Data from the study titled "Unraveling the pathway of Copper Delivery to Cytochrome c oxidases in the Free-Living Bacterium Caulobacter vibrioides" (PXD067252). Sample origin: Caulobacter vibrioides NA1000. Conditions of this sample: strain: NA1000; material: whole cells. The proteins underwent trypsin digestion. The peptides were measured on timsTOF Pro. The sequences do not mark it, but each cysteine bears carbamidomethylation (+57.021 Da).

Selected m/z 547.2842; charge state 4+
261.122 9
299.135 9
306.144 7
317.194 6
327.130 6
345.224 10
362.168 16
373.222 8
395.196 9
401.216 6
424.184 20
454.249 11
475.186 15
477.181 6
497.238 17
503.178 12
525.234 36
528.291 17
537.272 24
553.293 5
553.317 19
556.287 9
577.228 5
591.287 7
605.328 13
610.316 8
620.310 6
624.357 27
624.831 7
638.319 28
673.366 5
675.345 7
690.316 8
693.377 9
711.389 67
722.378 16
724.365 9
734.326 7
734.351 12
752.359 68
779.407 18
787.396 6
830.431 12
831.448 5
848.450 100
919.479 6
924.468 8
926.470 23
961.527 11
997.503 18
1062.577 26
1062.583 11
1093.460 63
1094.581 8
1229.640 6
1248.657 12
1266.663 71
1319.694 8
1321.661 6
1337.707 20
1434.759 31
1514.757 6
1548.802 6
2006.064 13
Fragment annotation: 317.194: y3+, 454.249: y4+, 553.317: y5+, 624.357: y6+, 711.389: y7+, 848.450: y8+, 961.527: y9+, 1062.577: y10+, 605.328: y11++, 1266.663: y12+, 1337.707: y13+, 1434.759: y14+, 1548.802: y15+, 831.448: y16++, 362.168: b3+, 525.234: b4+, 638.319: b5+, 752.359: b6+, 693.377: y7-H2O+, 830.431: y8-H2O+, 1248.657: y12-H2O+, 624.831: y12-H2O++, 1319.694: y13-H2O+, 620.310: b5-H2O+, 734.351: b6-H2O+, 1321.661: b12-NH3+, 926.470: b17-H2O++, 997.503: b19-H2O++, 497.238: a4+, 724.365: a6+, 261.122: internal PY, 306.144: internal GFT, 424.184: internal PYY, 537.272: internal PYYI
Interpretation: TPYYINPAGFTIHSAVHAAR
Reliability: 0.99
Modified residues: none
Elemental formula: C101H148N28O27
Calculated monoisotopic mass: 2185.1069 Da
Precursor error: +0.4 ppm
Matched intensity: 70%
Backbone bonds with an ion: 15 of 19
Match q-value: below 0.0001
Protein match: Putative aldolase class 2 protein CC_1201 (CC_1201, Q9A8Z4)
Species: Caulobacter vibrioides
Neutral mass: 2185.108 Da
Order not fixed by the main ion series: T1-Y3, A18-R20